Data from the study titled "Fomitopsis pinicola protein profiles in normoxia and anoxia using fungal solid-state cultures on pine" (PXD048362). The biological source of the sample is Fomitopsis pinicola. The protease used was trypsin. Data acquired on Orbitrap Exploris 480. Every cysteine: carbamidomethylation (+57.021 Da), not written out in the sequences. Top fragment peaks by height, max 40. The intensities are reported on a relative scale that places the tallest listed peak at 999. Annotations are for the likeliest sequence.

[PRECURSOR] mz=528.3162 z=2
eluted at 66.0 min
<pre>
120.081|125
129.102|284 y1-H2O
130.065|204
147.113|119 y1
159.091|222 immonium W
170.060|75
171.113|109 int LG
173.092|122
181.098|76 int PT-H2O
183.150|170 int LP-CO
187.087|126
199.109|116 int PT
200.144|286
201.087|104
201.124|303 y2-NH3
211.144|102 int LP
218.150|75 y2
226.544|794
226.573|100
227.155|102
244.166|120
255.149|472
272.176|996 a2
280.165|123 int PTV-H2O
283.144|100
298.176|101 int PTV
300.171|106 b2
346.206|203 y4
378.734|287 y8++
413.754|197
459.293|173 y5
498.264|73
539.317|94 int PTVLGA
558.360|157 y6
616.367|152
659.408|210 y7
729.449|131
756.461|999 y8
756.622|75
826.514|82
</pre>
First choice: WLPTVLGAAK
Est. probability: 0.99
Theoretical neutral mass: 1054.6175 Da
Precursor error: +0.3 ppm
Matched intensity: 59%
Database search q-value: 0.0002
Residues whose order the peaks leave open: W1-L2, G7-A8